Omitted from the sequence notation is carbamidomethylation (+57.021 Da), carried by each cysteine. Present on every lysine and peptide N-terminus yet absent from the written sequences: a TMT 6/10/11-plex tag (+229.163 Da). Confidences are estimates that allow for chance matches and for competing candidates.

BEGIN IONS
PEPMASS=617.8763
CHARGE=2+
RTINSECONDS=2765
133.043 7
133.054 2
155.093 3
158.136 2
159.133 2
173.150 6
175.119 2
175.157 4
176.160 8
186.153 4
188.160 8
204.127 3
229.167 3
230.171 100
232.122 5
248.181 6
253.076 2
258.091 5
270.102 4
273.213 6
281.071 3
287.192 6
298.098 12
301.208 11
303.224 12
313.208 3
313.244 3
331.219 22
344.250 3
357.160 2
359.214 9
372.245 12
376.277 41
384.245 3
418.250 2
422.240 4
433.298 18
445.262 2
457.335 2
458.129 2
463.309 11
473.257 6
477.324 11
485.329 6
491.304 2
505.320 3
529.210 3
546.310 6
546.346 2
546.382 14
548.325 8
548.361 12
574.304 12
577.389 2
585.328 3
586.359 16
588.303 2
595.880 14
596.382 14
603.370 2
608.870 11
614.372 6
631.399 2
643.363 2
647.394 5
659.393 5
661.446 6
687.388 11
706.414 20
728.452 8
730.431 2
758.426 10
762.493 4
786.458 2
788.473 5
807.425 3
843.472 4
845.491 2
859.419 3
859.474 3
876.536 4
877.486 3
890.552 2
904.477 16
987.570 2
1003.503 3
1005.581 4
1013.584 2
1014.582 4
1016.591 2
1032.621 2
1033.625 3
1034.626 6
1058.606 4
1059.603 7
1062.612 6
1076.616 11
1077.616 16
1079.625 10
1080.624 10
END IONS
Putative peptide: ENTLATK
ID confidence: likely
Runners-up: ENTIATK - long shot
Leucine and isoleucine cannot be told apart here.
Interpreted peaks (top candidate):
m/z 230.171: whole tag
m/z 376.277: y_1
m/z 331.219: a_1
m/z 574.304: b_3
m/z 548.361: y_3
m/z 608.870: precursor-18^2+
m/z 477.324: y_2
m/z 687.388: b_4
m/z 758.426: b_5
m/z 359.214: b_1
m/z 473.257: b_2
m/z 661.446: y_4
m/z 546.310: a_3
m/z 659.393: a_4
m/z 876.536: y_6
m/z 762.493: y_5
m/z 859.474: b_6
m/z 445.262: a_2
m/z 730.431: a_5
Probably mixed in: TPCVGDK (2+), giving y_2 491.304, y_3 548.325, b_3 588.303, y_4 647.394, y_5 807.425, b_6 859.419, y_6 904.477

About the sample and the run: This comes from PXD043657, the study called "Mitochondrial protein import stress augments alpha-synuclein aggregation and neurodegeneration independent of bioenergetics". Sample species: Mus musculus. The sample: material: spinal cord, Triton X-100 insoluble fraction; extract: 0.5% Triton X-100 insoluble fraction. The sample was digested using trypsin. Instrument used: Orbitrap Fusion Lumos.